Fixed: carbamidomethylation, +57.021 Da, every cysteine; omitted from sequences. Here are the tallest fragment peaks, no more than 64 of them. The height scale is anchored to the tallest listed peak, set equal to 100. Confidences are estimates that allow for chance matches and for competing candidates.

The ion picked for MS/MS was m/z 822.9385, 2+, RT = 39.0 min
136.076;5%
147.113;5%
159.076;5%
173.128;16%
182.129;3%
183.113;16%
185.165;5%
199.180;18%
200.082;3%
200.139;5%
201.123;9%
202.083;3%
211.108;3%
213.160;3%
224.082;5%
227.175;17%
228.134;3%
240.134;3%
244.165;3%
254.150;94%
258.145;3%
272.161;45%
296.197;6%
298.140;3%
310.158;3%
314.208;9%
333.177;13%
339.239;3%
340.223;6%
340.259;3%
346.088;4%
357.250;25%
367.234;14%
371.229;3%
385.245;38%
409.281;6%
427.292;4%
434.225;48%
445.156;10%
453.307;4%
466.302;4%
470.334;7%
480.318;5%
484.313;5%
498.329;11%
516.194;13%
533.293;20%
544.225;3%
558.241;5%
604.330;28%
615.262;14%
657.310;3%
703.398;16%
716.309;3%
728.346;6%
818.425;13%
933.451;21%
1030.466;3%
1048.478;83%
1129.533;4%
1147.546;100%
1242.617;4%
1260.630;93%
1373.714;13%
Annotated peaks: 147.113 y1 | 333.177 y3 | 434.225 y4 | 533.293 y5 | 604.330 y6 | 703.398 y7 | 818.425 y8 | 933.451 y9 | 1048.478 y10 | 1147.546 y11 | 1260.630 y12 | 1373.714 y13 | 159.076 b2 | 272.161 b3 | 385.245 b4 | 498.329 b5 | 258.145 y2-H2O | 1030.466 y10-H2O | 1129.533 y11-H2O | 1242.617 y12-H2O | 254.150 b3-H2O | 367.234 b4-H2O | 480.318 b5-H2O | 244.165 a3 | 357.250 a4 | 470.334 a5 | 173.128 internal SL-CO | 183.113 internal SL-H2O | 185.165 internal LV-CO | 199.180 internal LI-CO | 201.123 internal SL | 213.160 internal LV | 227.175 internal LI | 296.197 internal SLI-H2O | 314.208 internal SLI | 340.259 internal LIL | 346.088 internal DDD | 371.229 internal VAVT | 427.292 internal SLIL | 445.156 internal VDDD
Likeliest peptide: ASLILVDDDVAVTGEK - 0.99
Theoretical neutral mass: 1643.8618 Da | Precursor error: +0.4 ppm | Share of listed intensity explained: 88% | Protein: Large ribosomal subunit protein P1 (RpLP1, P08570) | Position in protein: 12-27 | Measured neutral mass: 1643.862 Da | Specificity: one end was not made by the enzyme | Residues the ladder does not order: A1-S2, G14-E15

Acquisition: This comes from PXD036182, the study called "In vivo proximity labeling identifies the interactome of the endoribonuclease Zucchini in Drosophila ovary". The sample derives from Drosophila melanogaster. Recorded for this sample: material: ovary; genotype: transgenic Zucchini-TurboID; treatment: bait: Zucchini-TurboID; extract: streptavidin-enriched biotinylated peptides. enzyme=trypsin. The peptide ions were fragmented by HCD; the mass spectrometer was Orbitrap Eclipse.